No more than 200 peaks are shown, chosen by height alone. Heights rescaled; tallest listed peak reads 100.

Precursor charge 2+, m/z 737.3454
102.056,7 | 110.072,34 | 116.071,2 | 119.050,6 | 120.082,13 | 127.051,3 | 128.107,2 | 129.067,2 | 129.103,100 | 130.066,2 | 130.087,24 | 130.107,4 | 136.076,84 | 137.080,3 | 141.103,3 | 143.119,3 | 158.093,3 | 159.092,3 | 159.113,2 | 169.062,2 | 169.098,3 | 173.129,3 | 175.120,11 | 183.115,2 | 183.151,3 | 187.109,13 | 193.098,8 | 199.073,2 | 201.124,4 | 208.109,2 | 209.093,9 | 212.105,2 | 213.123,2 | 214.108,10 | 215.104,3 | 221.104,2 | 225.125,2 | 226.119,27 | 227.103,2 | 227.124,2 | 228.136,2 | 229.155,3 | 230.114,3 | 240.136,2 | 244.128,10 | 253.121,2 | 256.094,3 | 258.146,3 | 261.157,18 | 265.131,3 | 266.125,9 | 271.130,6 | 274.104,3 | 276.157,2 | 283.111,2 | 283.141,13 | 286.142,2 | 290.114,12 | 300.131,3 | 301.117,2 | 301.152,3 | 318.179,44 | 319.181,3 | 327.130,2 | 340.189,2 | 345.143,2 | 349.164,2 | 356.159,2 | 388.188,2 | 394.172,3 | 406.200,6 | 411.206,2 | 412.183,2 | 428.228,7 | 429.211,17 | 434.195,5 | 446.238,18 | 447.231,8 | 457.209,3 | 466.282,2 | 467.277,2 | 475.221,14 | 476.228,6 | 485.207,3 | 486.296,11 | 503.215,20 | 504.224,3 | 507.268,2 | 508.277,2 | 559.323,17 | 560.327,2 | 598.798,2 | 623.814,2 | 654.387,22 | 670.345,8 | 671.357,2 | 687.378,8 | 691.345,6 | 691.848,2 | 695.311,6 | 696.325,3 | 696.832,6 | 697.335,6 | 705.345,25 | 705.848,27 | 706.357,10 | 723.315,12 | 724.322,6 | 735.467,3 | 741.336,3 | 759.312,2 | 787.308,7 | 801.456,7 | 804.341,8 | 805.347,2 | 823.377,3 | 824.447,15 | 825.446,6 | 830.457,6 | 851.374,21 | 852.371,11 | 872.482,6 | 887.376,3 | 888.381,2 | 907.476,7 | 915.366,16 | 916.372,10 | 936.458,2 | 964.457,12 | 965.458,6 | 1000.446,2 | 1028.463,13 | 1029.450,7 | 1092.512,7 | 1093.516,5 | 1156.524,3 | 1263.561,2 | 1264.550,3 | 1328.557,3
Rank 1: (+26.02)-QGGYSMHQLQGNK, 0.90
PTMs: an acetaldehyde adduct on the N-terminus
Theoretical neutral mass: 1472.6830 Da
Matched intensity: 41%
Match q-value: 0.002
From protein: Arf-GAP with SH3 domain, ANK repeat and PH domain-containing protein 1 (ASAP1, Q9ULH1)
Position in protein: 309-321
Organism: Homo sapiens
Neutral mass: 1472.676 Da
Peak assignments: 110.072 Imm-H, 129.103 y1-H2O, 130.087 y1-NH3, 130.107 y1-H2O isotope, 136.076 Imm-Y, 137.080 Imm-Y isotope, 212.105 b2, 244.128 y2-NH3, 261.157 y2, 300.131 int. QGN, 301.152 y3-NH3, 318.179 y3, 319.181 y3 isotope, 428.228 y4-H2O, 429.211 y4-NH3, 446.238 y4, 507.268 int. HQLQ, 559.323 y5, 560.327 y5 isotope, 670.345 y6-NH3, 687.378 y6, 824.447 y7, 825.446 y7 isotope, 1028.463 b9, 1156.524 b10

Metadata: This one is from Homo sapiens. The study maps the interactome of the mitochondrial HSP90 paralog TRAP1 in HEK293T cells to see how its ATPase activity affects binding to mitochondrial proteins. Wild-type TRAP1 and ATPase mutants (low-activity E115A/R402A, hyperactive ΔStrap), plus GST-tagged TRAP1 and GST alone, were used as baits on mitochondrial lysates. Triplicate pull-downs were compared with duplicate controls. Conditions of this sample: strain: HEK293T; material: mitochondrial lysate pull-down; treatment: bait: TRAP1 E115A/R402A (low ATPase). The protein sample was treated with trypsin for digestion. Acquisition: HCD on Q Exactive.